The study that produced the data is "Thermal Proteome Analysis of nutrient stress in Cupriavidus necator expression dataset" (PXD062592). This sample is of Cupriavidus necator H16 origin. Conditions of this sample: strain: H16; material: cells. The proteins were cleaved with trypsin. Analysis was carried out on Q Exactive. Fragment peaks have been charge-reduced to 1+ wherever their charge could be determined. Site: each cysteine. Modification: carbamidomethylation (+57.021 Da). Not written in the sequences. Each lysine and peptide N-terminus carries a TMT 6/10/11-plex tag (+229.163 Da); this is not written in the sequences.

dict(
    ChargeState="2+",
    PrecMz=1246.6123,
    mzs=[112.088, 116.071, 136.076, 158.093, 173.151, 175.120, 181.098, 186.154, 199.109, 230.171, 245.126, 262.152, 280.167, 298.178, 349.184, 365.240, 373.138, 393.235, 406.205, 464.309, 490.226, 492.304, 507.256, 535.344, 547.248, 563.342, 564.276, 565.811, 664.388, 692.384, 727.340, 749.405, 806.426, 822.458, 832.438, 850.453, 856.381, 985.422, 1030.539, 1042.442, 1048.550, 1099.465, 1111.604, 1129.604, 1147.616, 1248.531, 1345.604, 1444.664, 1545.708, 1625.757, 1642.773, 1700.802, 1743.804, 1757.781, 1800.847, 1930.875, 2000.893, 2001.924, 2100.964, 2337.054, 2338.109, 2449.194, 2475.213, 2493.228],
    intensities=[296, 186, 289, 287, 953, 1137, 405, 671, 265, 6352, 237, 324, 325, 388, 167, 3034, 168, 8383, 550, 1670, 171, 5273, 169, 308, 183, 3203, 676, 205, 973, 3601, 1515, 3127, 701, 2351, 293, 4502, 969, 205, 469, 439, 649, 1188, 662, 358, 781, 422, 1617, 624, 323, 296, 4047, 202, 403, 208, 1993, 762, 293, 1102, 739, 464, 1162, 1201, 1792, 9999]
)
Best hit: YVAEGTPTVVFGGEEYGTGSSR
Chance of being right: 99%
Formula: C107[13C]4H167N26[15N]O38
Explained intensity: 75%
Bond coverage: 20 of 21
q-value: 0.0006
Protein: Aconitate hydratase (acnA, Q0K8F1)
Order not fixed by the main ion series: V10-F11
Marked peaks:
y1: 175.12
y2: 262.15
y3: 349.18
y4: 406.21
y5: 507.26
y6: 564.28
y7: 727.34
y8: 856.38
y9: 985.42
y10: 1042.44
y11: 1099.47
y13: 1345.60
y14: 1444.66
y15: 1545.71
y16: 1642.77
y17: 1743.80
y18: 1800.85
y20: 2000.89
b1: 393.24
b2: 492.30
b3: 563.34
b4: 692.38
b5: 749.41
b6: 850.45
b8: 1048.55
b9: 1147.62
y1-NH3: 158.09
y2-NH3: 245.13
y5-NH3: 490.23
y6-NH3: 547.25
y16-NH3: 1625.76
b6-H2O: 832.44
b8-H2O: 1030.54
b9-H2O: 1129.60
a1: 365.24
a2: 464.31
a3: 535.34
a4: 664.39
a6: 822.46
int TP-H2O: 181.10
int TP: 199.11
int PTV-H2O: 280.17
int PTV: 298.18
int GGEE: 373.14
immonium R-NH3: 112.09
immonium Y: 136.08
cleaved tag: 230.17